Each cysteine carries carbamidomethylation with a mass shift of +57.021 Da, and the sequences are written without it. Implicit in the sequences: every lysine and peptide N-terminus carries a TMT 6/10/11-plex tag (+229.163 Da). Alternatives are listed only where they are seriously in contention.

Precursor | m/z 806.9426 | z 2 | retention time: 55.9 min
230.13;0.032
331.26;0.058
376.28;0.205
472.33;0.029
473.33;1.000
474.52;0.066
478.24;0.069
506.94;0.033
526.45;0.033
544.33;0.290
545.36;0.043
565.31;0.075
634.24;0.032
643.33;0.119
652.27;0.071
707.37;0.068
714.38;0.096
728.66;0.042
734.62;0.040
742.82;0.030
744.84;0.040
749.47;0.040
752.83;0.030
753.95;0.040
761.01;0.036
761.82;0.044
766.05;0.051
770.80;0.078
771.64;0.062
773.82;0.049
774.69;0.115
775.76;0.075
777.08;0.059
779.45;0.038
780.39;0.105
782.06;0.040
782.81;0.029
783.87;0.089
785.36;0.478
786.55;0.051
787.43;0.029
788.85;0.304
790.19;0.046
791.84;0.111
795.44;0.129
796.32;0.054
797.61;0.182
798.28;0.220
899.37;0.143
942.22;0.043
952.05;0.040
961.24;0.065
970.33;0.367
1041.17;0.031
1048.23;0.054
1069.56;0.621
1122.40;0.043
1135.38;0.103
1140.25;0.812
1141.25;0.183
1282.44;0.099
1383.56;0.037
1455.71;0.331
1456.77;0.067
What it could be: {"TFSSCSAVAPK": "secure, 99%"}
Mods: only the fixed ones
Chemical formula: C65[13C]8H119N15[15N]2O21S
Mass error: +0.6 ppm
Bond coverage: 9 of 10
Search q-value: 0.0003
Measured neutral mass: 1611.871 Da
Fragment ions:
331.26,b1
376.28,y1
473.33,y2
474.52,y2 M+1
478.24,b2
544.33,y3
545.36,y3 M+1
565.31,b3
634.24,b4-H2O
643.33,y4
652.27,b4
714.38,y5
797.61,precursor-H2O^2
899.37,b6
970.33,b7
1069.56,b8
1122.40,b9-H2O
1135.38,y9
1140.25,b9
1141.25,b9 M+1
1282.44,y10

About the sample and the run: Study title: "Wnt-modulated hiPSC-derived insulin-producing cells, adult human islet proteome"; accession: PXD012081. Species: Homo sapiens. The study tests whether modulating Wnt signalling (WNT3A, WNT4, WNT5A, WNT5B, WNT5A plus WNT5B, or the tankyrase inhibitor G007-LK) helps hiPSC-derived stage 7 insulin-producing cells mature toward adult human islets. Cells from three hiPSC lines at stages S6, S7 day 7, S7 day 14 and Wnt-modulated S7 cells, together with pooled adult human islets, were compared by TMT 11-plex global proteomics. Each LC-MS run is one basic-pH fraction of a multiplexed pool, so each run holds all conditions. Recorded for this sample: run type: fraction series; material: hiPSC-derived pancreatic endocrine cells and adult pancreatic islets (mixed in TMT pool); extract: basic pH reversed-phase peptide fraction. The proteins had been digested by trypsin. Mass spectrometer Orbitrap Fusion, fragmentation CID. Fragment tolerance: 0.5 m/z.